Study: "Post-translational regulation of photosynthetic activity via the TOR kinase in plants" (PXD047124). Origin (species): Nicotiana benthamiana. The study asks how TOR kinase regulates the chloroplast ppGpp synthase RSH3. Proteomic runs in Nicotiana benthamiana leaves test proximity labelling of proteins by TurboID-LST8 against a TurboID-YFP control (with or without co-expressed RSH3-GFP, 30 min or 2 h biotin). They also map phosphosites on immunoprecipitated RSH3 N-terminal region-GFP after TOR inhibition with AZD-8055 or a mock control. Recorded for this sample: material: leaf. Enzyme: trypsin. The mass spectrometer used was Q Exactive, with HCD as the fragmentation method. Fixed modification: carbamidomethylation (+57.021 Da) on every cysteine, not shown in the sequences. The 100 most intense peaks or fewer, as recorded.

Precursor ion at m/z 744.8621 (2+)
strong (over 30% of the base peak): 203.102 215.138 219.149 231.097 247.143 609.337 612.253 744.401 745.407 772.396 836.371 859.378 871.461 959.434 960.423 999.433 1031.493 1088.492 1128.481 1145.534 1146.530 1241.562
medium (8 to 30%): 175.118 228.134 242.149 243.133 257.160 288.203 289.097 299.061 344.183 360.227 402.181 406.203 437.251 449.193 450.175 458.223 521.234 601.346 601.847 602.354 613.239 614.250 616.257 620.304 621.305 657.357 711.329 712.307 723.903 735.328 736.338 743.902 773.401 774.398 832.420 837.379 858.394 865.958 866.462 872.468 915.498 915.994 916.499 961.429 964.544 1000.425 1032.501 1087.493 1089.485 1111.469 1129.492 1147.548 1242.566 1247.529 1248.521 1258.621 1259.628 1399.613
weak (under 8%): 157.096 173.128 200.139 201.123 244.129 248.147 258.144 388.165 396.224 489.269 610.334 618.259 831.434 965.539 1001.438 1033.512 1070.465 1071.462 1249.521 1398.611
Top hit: TELNCVYTAYVR
Chance of being right: 99%
PTMs: only the fixed ones
Error: +1.2 ppm
Explained intensity: 30%
Backbone bonds with an ion: 8 of 11
Precursor neutral mass: 1487.710 Da
Termini: one end was not made by the enzyme
Order not shown by the fragments: T1-E2, T8-A9, Y10-V11
Interpreted peaks: 175.118 y1 | 203.102 a2 | 231.097 b2 | 257.160 y2-NH3 | 344.183 b3 | 388.165 int LNC | 437.251 y3 | 458.223 b4 | 609.337 y5 | 618.259 b5 | 772.396 y6 | 773.401 y6 M+1 | 774.398 y6 M+2 | 871.461 y7 | 872.468 y7 M+1 | 1031.493 y8 | 1032.501 y8 M+1 | 1033.512 y8 M+2 | 1145.534 y9 | 1146.530 y9 M+1 | 1258.621 y10 | 1259.628 y10 M+1